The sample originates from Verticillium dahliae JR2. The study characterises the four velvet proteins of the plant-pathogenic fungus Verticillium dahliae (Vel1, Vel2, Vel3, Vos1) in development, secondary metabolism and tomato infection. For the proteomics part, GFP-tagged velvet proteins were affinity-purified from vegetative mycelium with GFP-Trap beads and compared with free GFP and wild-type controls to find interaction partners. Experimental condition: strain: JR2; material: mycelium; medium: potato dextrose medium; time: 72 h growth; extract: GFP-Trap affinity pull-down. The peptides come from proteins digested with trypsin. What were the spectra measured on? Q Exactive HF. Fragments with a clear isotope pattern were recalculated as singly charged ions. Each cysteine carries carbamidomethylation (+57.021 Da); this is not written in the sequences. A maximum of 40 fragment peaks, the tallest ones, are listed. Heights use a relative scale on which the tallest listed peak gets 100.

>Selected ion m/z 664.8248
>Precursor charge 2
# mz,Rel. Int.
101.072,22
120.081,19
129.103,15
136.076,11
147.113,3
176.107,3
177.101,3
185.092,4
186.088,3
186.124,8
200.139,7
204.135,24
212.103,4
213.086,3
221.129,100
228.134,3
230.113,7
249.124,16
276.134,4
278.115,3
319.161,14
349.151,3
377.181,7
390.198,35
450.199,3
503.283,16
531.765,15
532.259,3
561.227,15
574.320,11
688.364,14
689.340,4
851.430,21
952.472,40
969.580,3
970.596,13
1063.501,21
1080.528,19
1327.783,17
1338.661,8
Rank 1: TFQTYNAIADGK
Match confidence: very high
Modified residues: none; Calculated mass: 1327.6408 Da; Precursor error: -4.3 ppm; Matched intensity: 85%; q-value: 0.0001; Residues the ladder does not order: T1-F2
Matched peaks: y_1 147.113; y_2 204.135; y_3 319.161; y_4 390.198; y_5 503.283; y_6 574.320; y_7 688.364; y_8 851.430; y_9 952.472; y_10 1080.528; b_2 249.124; b_3 377.181; y_1-18 129.103; y_2-18 186.124; y_10-17 1063.501; y_10-18^2 531.765; y_10-17^2 532.259; a_2 221.129; NA internal 186.088; QT-18 internal 212.103; QT internal 230.113; FQ internal 276.134; YN internal 278.115; YNA internal 349.151; TYNA internal 450.199; imm. Q 101.072; imm. F 120.081; imm. Y 136.076